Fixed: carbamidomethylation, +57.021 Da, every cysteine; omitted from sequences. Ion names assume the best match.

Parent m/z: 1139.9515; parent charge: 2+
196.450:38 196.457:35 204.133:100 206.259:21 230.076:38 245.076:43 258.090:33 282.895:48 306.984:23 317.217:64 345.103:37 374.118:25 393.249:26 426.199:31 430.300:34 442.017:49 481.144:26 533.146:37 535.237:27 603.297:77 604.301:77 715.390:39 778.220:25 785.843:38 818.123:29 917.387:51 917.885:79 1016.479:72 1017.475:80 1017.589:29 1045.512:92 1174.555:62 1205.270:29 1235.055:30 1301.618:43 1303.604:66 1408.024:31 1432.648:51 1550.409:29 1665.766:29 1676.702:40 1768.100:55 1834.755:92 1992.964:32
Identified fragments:
204.133	y2
230.076	b2
317.217	y3
345.103	b3
374.118	DEE internal
430.300	y4
1045.512	y10
1174.555	y11
1303.604	y12
1432.648	y13
1676.702	y15
Best hit: NDDEEDEEEEGNDAEELLGK
Confidence: 0.99
Not ruled out: -
Elemental formula: C89H135N23O47
Precursor error: +0.2 ppm
Matched intensity: 30%
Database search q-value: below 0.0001
Source protein: FACT complex subunit (SUPT16H, A0A671XDS0)
Neutral mass: 2277.888 Da

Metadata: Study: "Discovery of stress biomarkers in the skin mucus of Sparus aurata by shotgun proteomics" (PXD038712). In terms of species, the sample is from Sparus aurata. Experimental condition: material: skin mucus; treatment: repeated net-handling. Proteins were digested with trypsin. For these measurements the instrument was Q Exactive.